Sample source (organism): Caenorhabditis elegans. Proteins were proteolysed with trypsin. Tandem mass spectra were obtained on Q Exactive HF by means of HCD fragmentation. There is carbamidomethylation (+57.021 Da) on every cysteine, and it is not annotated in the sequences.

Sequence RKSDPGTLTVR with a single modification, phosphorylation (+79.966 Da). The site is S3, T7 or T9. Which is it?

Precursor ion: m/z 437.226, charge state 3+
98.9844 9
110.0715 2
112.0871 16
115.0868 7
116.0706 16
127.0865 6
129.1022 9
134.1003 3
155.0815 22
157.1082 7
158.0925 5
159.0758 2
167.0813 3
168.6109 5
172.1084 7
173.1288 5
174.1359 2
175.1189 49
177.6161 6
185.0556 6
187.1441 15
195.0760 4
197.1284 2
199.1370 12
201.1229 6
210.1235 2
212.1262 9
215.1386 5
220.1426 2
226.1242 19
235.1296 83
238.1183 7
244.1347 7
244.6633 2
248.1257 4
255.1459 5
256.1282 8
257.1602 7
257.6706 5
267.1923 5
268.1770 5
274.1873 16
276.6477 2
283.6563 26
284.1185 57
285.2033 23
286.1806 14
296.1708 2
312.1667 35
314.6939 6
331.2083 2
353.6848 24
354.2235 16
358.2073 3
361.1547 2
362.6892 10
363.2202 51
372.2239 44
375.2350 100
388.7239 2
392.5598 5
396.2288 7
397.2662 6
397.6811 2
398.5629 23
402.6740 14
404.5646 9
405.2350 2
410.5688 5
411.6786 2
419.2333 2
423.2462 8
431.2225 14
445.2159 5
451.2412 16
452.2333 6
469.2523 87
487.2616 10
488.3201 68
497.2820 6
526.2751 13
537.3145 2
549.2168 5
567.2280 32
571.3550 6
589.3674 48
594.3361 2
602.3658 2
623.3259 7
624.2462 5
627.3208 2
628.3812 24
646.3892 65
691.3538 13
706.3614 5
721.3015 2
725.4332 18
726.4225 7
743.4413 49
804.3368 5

site: S3 | peptide: RKS(ph)DPGTLTVR. The observation of b4^2+ at 284.1185, y6 at 646.3892 and y7 at 743.4413 is consistent with S3 and inconsistent with T7. The fragment evidence, y3 at 375.2350, y4 at 488.3201 and y6 at 646.3892, agrees with S3 but not with T9.

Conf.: 99%
Ion assignments:
175.1189 → y1
274.1873 → y2
375.2350 → y3
488.3201 → y4
244.6633 → y4^2+
589.3674 → y5
646.3892 → y6
743.4413 → y7
372.2239 → y7^2+
285.2033 → b2
567.2280 → b4
284.1185 → b4^2+
721.3015 → b6
361.1547 → b6^2+
411.6786 → b7^2+
157.1082 → y1-18
158.0925 → y1-17
257.1602 → y2-17
358.2073 → y3-17
571.3550 → y5-18
286.1806 → y5-18^2+
628.3812 → y6-18
314.6939 → y6-18^2+
725.4332 → y7-18
363.2202 → y7-18^2+
267.1923 → b2-18
268.1770 → b2-17
134.1003 → b2-18^2+
354.2235 → b3-98
177.6161 → b3-98^2+
469.2523 → b4-98
549.2168 → b4-18
235.1296 → b4-98^2+
283.6563 → b5-98^2+
623.3259 → b6-98
312.1667 → b6-98^2+
804.3368 → b7-18
362.6892 → b7-98^2+
402.6740 → b7-18^2+
419.2333 → b8-98^2+
404.5646 → precursor-98^3+
431.2225 → precursor-18^3+
127.0865 → int(PG-28)
155.0815 → int(PG)
159.0758 → int(GT)
173.1288 → int(TV-28)
187.1441 → int(TL-28)
197.1284 → int(TL-18)
201.1229 → int(TV)
215.1386 → int(TL)
238.1183 → int(PGT-18)
256.1282 → int(PGT)
112.0871 → R-17 immonium